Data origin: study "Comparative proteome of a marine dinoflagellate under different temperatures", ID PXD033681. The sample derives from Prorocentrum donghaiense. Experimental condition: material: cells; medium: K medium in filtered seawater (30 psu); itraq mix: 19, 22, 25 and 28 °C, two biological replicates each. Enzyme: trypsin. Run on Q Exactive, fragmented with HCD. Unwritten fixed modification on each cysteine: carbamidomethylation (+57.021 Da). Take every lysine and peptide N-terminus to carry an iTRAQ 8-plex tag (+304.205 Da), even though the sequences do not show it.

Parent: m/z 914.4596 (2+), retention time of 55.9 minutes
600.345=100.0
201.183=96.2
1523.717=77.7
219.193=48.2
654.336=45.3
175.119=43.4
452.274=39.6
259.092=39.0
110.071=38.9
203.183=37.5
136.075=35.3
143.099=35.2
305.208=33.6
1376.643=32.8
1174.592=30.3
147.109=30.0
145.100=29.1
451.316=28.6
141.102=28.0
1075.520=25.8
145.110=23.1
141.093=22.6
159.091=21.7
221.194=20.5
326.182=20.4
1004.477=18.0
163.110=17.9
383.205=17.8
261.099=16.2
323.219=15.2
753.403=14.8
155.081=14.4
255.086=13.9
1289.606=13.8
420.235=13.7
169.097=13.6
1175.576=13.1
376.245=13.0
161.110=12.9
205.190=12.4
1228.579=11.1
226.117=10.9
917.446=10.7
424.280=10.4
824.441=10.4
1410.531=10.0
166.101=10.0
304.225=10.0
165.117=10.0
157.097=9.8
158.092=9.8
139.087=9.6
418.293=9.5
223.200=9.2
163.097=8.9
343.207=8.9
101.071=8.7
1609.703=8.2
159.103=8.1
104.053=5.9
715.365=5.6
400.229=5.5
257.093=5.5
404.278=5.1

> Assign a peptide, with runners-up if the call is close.
FSDVASAMDSLGPAR (99%)

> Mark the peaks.
imm. M at 104.053, y1-NH3 at 158.092, y1 at 175.119, int. GPA at 226.117, y3-NH3 at 326.182, y3 at 343.207, y4-NH3 at 383.205, y4 at 400.229, a1 at 424.280, b1 at 452.274, y6 at 600.345, b3 at 654.336, y7 at 715.365, b4 at 753.403, b5 at 824.441, y9 at 917.446, y10 at 1004.477, y11 at 1075.520, y12 at 1174.592, b9 at 1228.579, y13 at 1289.606, y14 at 1376.643

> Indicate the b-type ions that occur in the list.
b1, b3, b4, b5 and b9.

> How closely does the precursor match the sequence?
The mass error is -5.1 ppm, as the calculated m/z is 914.4643.

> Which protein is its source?
Kinesin motor domain-containing protein (PCOR1329_LOCUS52741, A0ABN9UY18, Prorocentrum cordatum), residues 1166 to 1180.